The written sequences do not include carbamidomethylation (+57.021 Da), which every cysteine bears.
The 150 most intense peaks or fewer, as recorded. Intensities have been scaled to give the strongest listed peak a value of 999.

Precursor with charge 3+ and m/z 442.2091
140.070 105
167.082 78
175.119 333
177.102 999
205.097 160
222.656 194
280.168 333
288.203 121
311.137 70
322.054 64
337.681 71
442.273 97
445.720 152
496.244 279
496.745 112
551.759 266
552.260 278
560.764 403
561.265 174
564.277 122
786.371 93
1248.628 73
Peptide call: GFETSEDDRLR [99%]
Modifications: none | Molecular formula: C54H85N17O22 | Calculated monoisotopic mass: 1323.6055 Da | Intensity explained: 87% | Bond coverage: 8 of 10 | From protein: Coproporphyrinogen-III oxidase (hemN, Q1LHN0) | Organism: Cupriavidus metallidurans
Annotation:
y1	175.119
a2	177.102
b2	205.097
y3++	222.656
y4++	280.168
y2	288.203
y5++	337.681
y7++	445.720
y8++	496.244
y8++ M+1	496.745
y9-H2O++	551.759
y9-H2O++ M+1	552.260
y9++	560.764
y9++ M+1	561.265
y6-NH3	786.371

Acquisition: Origin (species): Cupriavidus metallidurans CH34. Conditions of this sample: medium: Tris-buffered mineral salt medium with sodium gluconate. Protease for the digest: trypsin. Run on Orbitrap Exploris 480, fragmented with HCD.